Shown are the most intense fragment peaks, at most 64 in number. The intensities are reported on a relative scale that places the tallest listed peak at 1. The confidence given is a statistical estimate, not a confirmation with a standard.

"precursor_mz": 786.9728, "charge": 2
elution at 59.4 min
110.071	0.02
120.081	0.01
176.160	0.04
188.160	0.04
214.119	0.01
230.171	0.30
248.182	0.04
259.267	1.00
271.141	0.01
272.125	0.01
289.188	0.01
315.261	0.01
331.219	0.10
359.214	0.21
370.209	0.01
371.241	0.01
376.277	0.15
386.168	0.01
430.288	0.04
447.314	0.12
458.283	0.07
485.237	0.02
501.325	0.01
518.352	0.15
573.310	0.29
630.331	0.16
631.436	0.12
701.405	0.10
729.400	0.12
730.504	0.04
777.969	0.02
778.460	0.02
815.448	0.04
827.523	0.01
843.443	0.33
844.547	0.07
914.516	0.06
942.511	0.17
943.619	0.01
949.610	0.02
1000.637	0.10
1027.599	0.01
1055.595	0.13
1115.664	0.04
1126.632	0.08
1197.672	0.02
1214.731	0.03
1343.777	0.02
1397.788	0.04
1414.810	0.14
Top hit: [TMT6plex]-EVDGVNVLAAK[TMT6plex], probability 99%
Chemical formula: C64[13C]8H123N15[15N]2O21
Precursor error: +1.4 ppm
Matched intensity: 69%
Cleavages seen: 10 of 10
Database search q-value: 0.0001
Protein: Alanine--tRNA ligase (alaS, O34526)
Precursor neutral mass: 1571.931 Da
Residues the ladder does not order: none
Assignments: 214.119 = int. VN, 230.171 = whole tag, 271.141 = int. GVN, 272.125 = int. VDG, 331.219 = a1, 359.214 = b1, 370.209 = int. GVNV, 376.277 = y1, 386.168 = int. DGVN, 430.288 = a2, 447.314 = y2, 458.283 = b2, 501.325 = y3-NH3, 518.352 = y3, 573.310 = b3, 630.331 = b4, 631.436 = y4, 701.405 = a5, 729.400 = b5, 730.504 = y5, 777.969 = parent-H2O 2+, 778.460 = parent-NH3 2+, 815.448 = a6, 827.523 = y6-NH3, 843.443 = b6, 844.547 = y6, 914.516 = a7, 942.511 = b7, 943.619 = y7, 1000.637 = y8, 1027.599 = a8, 1055.595 = b8, 1115.664 = y9, 1126.632 = b9, 1197.672 = b10, 1214.731 = y10

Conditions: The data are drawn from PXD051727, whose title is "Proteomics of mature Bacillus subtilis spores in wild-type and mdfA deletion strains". Organism: Bacillus subtilis PY79. Conditions of this sample: strain: PY79; material: mature spores; extract: high pH reversed-phase peptide fraction; fraction: 4. Cleavage enzyme: trypsin. The peptides were measured on Orbitrap Fusion.